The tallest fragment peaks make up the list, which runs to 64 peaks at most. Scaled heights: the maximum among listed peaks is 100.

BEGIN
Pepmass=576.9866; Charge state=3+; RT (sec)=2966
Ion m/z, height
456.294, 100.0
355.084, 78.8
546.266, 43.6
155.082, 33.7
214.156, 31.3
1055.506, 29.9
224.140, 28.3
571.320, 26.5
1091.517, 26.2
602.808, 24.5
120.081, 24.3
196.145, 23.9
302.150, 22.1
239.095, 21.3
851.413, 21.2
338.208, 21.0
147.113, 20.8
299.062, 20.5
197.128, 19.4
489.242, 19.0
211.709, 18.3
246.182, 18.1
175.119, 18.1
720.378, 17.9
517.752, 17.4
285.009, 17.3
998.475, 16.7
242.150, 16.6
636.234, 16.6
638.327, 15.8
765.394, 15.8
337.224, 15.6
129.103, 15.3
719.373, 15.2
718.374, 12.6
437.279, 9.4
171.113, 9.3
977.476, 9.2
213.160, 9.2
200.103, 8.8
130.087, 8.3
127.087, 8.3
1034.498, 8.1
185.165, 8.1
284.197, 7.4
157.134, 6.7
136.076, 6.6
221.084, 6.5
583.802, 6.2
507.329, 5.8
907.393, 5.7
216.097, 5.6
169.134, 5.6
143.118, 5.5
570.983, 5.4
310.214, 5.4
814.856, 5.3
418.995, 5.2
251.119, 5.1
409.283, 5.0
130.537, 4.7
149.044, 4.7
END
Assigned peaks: 127.087 -> internal-GP-CO | 143.118 -> internal-VA-CO | 155.082 -> internal-GP | 171.113 -> internal-VA | 175.119 -> y1 | 185.165 -> internal-IV-CO | 213.160 -> internal-IV | 214.156 -> a2 | 224.140 -> b2-H2O | 242.150 -> b2 | 284.197 -> internal-IVA | 337.224 -> b3-H2O | 338.208 -> b3-NH3 | 437.279 -> b4-NH3 | 456.294 -> y4 | 489.242 -> y9(2+) | 507.329 -> b5-H2O | 517.752 -> y10(2+) | 546.266 -> y11(2+) | 570.983 -> precursor-H2O(3+) | 571.320 -> y5 | 602.808 -> y12(2+) | 638.327 -> y13(2+) | 765.394 -> y7 | 977.476 -> y9 | 1034.498 -> y10 | 1091.517 -> y11
Call: QLIVAIGGPDGHDPALR (0.99)
Bond coverage: 10 of 16
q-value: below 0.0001
From protein: Ribosomal RNA large subunit methyltransferase H (rlmH, Q57B50)
Organism: Brucella abortus

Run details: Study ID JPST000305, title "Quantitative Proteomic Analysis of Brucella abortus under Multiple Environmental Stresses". The sample was prepared from Brucella abortus. Recorded for this sample: strain: 104-M; material: cells. Peptides were generated by digestion with trypsin. Mass spectrometer used: Q Exactive.